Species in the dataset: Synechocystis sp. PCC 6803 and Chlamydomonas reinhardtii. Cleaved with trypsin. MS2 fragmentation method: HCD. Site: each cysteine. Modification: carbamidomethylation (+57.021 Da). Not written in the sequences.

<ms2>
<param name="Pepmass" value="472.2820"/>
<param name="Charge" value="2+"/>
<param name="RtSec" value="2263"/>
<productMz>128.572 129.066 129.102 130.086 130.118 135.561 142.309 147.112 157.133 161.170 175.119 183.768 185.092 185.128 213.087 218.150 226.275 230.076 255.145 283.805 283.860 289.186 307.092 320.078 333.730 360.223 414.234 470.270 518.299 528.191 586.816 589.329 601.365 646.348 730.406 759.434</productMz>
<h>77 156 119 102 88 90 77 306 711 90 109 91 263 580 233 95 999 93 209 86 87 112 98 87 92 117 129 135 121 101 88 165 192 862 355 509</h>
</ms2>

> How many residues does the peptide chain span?
Its length is 11 residues.

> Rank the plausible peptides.
ALLGASAAAAK (99%)

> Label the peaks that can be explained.
646.348,y(8)
157.133,a(2)
185.128,b(2)
759.434,y(9)
147.112,y(1)
589.329,y(7)
129.066,int GA
414.234,y(5)-NH3
129.102,y(1)-H2O
360.223,y(4)
289.186,y(3)
130.086,y(1)-NH3
218.150,y(2)

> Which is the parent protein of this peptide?
Alanine--tRNA ligase (CHLRE_02g143200v5, A0A2K3E3Y9, Chlamydomonas reinhardtii), residues 74 to 84.

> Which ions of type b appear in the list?
b2.

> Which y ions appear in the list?
y1, y2, y3, y4, y7, y8 and y9.